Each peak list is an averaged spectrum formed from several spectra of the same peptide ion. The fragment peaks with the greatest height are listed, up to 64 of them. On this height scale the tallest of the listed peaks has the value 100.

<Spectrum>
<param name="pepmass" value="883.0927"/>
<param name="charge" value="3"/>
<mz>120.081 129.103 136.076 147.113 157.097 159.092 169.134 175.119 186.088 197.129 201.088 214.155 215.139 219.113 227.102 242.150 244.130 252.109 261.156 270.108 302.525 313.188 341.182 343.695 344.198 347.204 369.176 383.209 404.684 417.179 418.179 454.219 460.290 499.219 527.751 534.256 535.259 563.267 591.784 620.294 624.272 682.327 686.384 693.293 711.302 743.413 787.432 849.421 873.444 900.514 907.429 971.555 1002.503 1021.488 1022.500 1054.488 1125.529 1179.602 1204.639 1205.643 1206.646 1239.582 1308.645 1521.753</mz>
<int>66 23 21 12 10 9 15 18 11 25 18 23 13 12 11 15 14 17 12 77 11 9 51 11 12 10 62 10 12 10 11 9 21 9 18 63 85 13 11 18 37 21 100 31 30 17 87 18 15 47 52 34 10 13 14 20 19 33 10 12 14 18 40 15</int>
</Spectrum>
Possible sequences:
#1 DHDTGVSPVFAGGVEY[Nitro]AITPEIATR, probability 0.90
Bond coverage: 10 of 24; Order not shown by the fragments: D1-A11, G12-V14, P20-E21, A23-T24
Assigned peaks:
686.384 → y6
787.432 → y7
120.081 → Imm-F
341.182 → int GVSP
900.514 → y8
1308.645 → y11
971.555 → y9
1179.602 → y10
136.076 → Imm-Y
460.290 → y4
175.119 → y1
1521.753 → y14
244.130 → int GVS
344.198 → int PVF
343.695 → y6++
186.088 → int AGG
347.204 → y3

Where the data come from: The sample was prepared from Escherichia coli. Spectra were acquired by HCD fragmentation.